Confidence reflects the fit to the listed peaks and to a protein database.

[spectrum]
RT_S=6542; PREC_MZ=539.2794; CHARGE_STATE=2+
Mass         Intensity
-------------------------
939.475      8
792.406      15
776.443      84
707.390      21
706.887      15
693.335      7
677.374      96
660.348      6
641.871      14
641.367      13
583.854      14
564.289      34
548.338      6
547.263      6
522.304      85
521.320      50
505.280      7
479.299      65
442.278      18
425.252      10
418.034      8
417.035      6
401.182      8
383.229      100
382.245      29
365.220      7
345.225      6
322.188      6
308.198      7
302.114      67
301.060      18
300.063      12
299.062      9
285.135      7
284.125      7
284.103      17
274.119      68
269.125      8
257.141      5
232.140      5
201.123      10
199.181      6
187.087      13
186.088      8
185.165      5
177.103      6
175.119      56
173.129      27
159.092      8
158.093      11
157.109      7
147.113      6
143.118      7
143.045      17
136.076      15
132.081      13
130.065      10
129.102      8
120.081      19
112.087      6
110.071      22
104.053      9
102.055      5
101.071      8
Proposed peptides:
#1 DWVLNQFR (confidence 0.98)
PTMs: none
Chemical formula: C50H72N14O13
Bonds covered: 5 of 7
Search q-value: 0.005
Observed mass: 1076.544 Da
Order not fixed by the main ion series: D1-W2, N5-Q6
Labelled peaks: 175.119 is y1, 322.188 is y2, 564.289 is y4, 677.374 is y5, 776.443 is y6, 302.114 is b2, 401.182 is b3, 157.109 is y1-H2O, 158.093 is y1-NH3, 547.263 is y4-NH3, 660.348 is y5-NH3, 284.103 is b2-H2O, 274.119 is a2, 101.071 is imm. Q, 112.087 is imm. R-NH3, 120.081 is imm. F, 159.092 is imm. W

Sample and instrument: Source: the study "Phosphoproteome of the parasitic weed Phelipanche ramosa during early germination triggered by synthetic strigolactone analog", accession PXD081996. The peptides come from proteins digested with trypsin. Instrument used: Orbitrap Exploris 240. Fragmentation used: HCD.